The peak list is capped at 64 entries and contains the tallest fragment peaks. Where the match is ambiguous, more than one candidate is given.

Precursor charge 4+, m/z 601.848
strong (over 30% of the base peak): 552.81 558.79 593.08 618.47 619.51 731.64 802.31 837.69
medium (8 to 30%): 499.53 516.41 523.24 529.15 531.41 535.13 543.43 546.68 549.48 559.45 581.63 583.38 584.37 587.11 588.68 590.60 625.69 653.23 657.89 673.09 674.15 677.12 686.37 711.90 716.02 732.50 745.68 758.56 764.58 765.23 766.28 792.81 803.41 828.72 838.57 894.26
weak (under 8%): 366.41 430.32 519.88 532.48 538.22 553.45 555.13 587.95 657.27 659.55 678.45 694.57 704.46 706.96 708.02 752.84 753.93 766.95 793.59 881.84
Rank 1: IGTIGHVDHGKTTLTAAISTVLAK - near certain
Modified residues: none
Elemental formula: C106H182N30O33
Monoisotopic mass: 2403.3486 Da
Bonds covered: 7 of 23
Organism: Mesomycoplasma hyopneumoniae
Specificity: one end was not made by the enzyme
Order not shown by the fragments: I1-V7, D8-T13, T15-A17, V21-K24
Peak labels: y7++ at 366.41, y4 at 430.32, y5 at 531.41, y5 isotope at 532.48, b17+++ or b11++ at 558.79, y6 at 618.47, y6 isotope at 619.51, b13++ at 659.55, b7 at 678.45, b14++ at 716.02, y7 at 731.64, y7 isotope at 732.50, b16++ or y8 at 802.31, b17++ at 837.69, b18++ at 894.26

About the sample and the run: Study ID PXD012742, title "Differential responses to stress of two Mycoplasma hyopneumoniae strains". Species listed for the study: Mesomycoplasma hyopneumoniae J and Mesomycoplasma hyopneumoniae 7448. Sample conditions: strain: 7448; treatment: control (no stress). Enzyme used for proteolysis: trypsin. Fragmentation: CID; instrument: LTQ Orbitrap Elite. Fragment m/z values are accurate only to about 0.5.